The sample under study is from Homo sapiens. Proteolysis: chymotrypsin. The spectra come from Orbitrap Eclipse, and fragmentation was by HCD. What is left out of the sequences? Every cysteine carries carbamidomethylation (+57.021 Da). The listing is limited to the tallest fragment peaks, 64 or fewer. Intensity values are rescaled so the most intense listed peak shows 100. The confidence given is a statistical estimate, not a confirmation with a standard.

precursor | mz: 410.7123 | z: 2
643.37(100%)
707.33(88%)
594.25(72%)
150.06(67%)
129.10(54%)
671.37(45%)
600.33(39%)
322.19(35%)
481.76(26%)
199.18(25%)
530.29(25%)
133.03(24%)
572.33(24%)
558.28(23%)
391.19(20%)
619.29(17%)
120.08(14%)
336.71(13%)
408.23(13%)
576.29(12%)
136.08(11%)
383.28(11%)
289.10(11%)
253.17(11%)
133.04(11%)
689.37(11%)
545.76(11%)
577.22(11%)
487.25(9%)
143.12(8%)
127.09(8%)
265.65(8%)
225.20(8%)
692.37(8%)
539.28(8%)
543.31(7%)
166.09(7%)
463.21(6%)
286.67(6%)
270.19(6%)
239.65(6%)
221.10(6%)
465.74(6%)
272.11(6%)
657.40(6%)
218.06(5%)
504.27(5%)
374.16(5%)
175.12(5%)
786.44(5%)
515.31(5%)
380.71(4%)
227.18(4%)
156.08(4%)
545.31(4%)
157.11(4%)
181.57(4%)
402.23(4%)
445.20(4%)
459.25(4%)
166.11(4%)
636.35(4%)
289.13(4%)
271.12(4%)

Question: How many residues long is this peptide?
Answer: 7 residues.

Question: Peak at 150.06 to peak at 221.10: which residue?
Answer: Measured gap 71.04 versus residue mass 71.04: a match to alanine (A).

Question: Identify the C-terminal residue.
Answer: Methionine, i.e. M.

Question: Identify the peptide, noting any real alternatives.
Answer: {"LLRCGAM": "99%"}

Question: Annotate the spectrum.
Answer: imm(C(cam)) = 133.04 | y1 = 150.06 | a2 = 199.18 | y2 = 221.10 | b2 = 227.18 | internal-CGA = 289.10 | internal-RCG = 374.16 | b3 = 383.28 | internal-RCGA = 445.20 | internal-LRCG = 487.25 | a4 = 515.31 | b4 = 543.31 | a5 = 572.33 | y5-NH3 = 577.22 | y5 = 594.25 | b5 = 600.33 | a6 = 643.37 | b6 = 671.37 | y6 = 707.33

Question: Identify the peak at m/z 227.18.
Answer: m/z 227.18: b2, the first 2 residues (LL), charge 1+.

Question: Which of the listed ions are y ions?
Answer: y1, y2, y5 and y6.

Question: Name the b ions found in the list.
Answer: b2, b3, b4, b5 and b6.

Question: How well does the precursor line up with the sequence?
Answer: The theoretical m/z is 410.7120, which gives an error of +0.6 ppm.